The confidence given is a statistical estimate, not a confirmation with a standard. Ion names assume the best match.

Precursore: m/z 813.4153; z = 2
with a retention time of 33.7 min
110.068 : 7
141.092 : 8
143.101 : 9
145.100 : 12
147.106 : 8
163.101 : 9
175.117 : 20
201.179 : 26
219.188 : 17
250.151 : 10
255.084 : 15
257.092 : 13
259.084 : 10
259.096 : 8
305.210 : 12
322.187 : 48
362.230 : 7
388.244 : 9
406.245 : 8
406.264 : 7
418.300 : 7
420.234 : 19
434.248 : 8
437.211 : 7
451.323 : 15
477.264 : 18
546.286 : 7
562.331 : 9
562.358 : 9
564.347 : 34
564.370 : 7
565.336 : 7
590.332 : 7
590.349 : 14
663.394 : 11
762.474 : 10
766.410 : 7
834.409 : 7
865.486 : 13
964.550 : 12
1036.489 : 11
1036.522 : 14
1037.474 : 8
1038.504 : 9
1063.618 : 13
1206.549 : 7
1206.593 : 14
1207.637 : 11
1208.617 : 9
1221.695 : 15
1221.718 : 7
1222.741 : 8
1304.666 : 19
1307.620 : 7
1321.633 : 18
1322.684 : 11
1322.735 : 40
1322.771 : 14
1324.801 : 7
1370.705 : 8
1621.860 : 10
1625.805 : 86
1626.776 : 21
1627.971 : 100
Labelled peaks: 322.187: y(2) | 175.117: y(1) | 420.234: b(1) | 477.264: b(2) | 590.349: b(3) | 1206.593: y(10) | 1036.489: y(8) | 562.358: a(3) | 437.211: y(3)
Sequence: (+304.21)-DGLPLMEEDFR
P(correct): 0.99
Lower-ranked matches: -
PTMs: an iTRAQ 8-plex tag on the N-terminus
Monoisotopic mass: 1624.8074 Da
Precursor error: +5.3 ppm
Explained intensity: 17%
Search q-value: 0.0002
Order not shown by the fragments: P4-E8

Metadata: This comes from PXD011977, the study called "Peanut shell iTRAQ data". This one is from Arachis hypogaea. Conditions of this sample: run type: fraction series; material: shell; extract: high-pH reversed-phase peptide fraction; itraq channels: mixed treatment conditions. Cleavage enzyme: trypsin. What were the spectra measured on? TripleTOF 5600.